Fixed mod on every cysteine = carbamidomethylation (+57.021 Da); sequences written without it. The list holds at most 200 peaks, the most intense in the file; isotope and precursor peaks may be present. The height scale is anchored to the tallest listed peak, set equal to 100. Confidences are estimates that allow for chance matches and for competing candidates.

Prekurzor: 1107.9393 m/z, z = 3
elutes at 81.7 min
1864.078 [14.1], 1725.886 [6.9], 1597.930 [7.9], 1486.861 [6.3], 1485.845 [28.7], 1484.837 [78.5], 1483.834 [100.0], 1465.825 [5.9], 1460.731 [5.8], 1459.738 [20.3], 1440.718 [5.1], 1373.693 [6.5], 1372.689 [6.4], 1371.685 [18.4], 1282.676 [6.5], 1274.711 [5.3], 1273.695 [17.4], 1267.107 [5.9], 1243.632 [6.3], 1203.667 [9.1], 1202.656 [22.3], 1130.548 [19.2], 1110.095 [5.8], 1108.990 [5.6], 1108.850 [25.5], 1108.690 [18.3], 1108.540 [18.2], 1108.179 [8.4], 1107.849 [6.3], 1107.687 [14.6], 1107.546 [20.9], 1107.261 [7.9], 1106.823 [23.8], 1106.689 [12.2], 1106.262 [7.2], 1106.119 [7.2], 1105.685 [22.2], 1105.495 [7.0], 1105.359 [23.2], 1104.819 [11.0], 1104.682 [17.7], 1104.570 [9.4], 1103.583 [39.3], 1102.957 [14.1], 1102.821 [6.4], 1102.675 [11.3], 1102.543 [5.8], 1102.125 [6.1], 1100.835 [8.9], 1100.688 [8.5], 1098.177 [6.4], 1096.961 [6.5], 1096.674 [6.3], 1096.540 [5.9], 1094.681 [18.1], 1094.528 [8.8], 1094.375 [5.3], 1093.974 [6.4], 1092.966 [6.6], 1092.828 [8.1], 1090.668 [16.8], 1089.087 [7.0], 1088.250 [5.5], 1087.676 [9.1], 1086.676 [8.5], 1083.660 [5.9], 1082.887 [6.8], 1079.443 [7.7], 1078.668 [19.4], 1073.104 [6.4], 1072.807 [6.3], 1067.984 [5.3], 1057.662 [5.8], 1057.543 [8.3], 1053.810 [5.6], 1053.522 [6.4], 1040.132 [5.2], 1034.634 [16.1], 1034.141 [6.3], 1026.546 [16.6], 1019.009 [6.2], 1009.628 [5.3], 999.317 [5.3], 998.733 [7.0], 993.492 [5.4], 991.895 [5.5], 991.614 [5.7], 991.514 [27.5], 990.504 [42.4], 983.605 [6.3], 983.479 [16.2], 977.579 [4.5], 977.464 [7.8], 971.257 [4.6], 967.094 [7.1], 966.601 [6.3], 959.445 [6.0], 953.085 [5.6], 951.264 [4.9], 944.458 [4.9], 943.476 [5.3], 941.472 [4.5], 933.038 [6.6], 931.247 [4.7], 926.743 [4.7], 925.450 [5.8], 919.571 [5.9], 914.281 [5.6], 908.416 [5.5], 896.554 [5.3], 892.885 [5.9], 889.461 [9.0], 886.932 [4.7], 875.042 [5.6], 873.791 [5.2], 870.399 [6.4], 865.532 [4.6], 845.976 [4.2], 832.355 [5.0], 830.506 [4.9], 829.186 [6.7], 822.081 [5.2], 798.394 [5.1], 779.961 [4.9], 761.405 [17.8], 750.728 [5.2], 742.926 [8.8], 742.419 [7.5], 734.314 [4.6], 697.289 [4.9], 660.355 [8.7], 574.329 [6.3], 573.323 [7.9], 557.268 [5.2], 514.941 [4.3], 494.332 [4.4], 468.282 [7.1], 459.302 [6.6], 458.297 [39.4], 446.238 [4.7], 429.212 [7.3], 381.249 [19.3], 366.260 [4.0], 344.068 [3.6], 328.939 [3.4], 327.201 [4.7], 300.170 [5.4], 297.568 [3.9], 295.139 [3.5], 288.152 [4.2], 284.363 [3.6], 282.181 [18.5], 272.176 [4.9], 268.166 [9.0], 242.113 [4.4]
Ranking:
* LWEQPSEIFLQSPGLLPLAVLTQTSDPTLK 99%
PTMs: none
Calculated mass: 3320.7908 Da
Error: +1.6 ppm
Intensity explained: 42%
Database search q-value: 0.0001
From protein: Slr5118 protein (slr5118, Q6ZEL2)
Protein positions: 122-151
Marked peaks: [(458.30, "y4"), (573.32, "y5"), (660.36, "y6"), (761.41, "y7"), (889.46, "y8"), (990.50, "y9"), (1103.58, "y10"), (1202.66, "y11"), (1273.70, "y12"), (1483.83, "y14"), (742.42, "y14++"), (1864.08, "y18"), (300.17, "b2"), (429.21, "b3"), (557.27, "b4"), (870.40, "b7"), (983.48, "b8"), (1130.55, "b9"), (1243.63, "b10"), (1371.69, "b11"), (1725.89, "b15"), (1465.83, "y14-H2O"), (1440.72, "b12-H2O"), (272.18, "a2"), (242.11, "internal SPG"), (268.17, "internal PGL"), (282.18, "internal PLA"), (381.25, "internal PGLL"), (494.33, "internal PLAVL"), (459.30, "y4 isotope"), (742.93, "y14++ isotope"), (991.51, "y9 isotope"), (1203.67, "y11 isotope"), (1372.69, "b11 isotope"), (1373.69, "b11 2nd isotope"), (1484.84, "y14 isotope"), (1485.85, "y14 2nd isotope"), (1486.86, "y14 3rd isotope")]

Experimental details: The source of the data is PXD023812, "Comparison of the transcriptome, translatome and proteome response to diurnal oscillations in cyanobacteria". The sample analysed here came from Synechocystis sp. PCC 6803 substr. GT-I. Conditions of this sample: strain: PCC 6803 substrain GT-I; material: cells; medium: BG-11; setting: turbidostat photobioreactor, artificial day-night light regime, 7% CO2. Protease for the digest: trypsin. Fragment spectra were generated by HCD and measured on Q Exactive HF.